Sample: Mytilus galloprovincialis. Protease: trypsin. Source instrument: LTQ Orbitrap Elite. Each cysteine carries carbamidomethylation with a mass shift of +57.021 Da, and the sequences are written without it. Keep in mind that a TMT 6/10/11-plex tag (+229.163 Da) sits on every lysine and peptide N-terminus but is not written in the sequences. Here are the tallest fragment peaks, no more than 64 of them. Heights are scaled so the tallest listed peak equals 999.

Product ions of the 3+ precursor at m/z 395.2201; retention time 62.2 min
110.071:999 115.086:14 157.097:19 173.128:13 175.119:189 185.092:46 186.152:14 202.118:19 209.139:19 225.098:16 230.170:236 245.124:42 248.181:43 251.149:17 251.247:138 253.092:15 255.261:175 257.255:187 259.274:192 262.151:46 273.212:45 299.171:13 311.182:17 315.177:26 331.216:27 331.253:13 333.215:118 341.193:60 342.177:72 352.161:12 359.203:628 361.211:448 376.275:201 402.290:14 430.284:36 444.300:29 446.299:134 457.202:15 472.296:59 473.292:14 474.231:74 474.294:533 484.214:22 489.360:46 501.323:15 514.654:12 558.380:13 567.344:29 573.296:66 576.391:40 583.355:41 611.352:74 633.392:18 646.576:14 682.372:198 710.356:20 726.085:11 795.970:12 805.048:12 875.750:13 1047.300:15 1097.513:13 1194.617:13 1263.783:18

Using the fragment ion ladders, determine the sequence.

With a charge of 3+, the precursor at m/z 395.2201 amounts to 1182.638 Da as a neutral molecule.

y ladder, read from the C-terminal end, beginning with water plus a proton (19.018):
y1 175.119: +156.101 = R
y2 262.151: +87.032 = S
y3 359.203: +97.052 = P
y4 474.231: +115.028 = D
y5 573.296: +99.065 = V
y6 710.356: +137.060 = H
Step from the final y ion to the whole peptide (MH+): 473.29 = a mass that would fit F + P, or L/I + M, after taking off the terminal +229.16

The b-ion series, read from the N-terminus, with a start of 1.007 (one proton):
b1 361.211: +360.204 = M with the terminal +229.16
b2 474.294: +113.083 = L/I
b3 611.352: +137.058 = H

The peptide MLHVDPSR is the match, with a theoretical mass of 1182.638 Da. The masses do not tell L from I, so that choice is not read from the ladders.

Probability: 99%
Marked peaks: 110.07 immonium H; 359.20 y3; 474.29 b2; 361.21 b1; 230.17 cleaved tag; 175.12 y1; 446.30 a2; 333.22 a1; 474.23 y4; 611.35 b3; 342.18 y3-NH3; 573.30 y5; 341.19 y3-H2O; 185.09 internal PS; 262.15 y2; 245.12 y2-NH3; 583.36 a3; 710.36 y6; 157.10 internal PS-CO; 251.15 internal LH; 457.20 y4-NH3; 352.16 internal HVD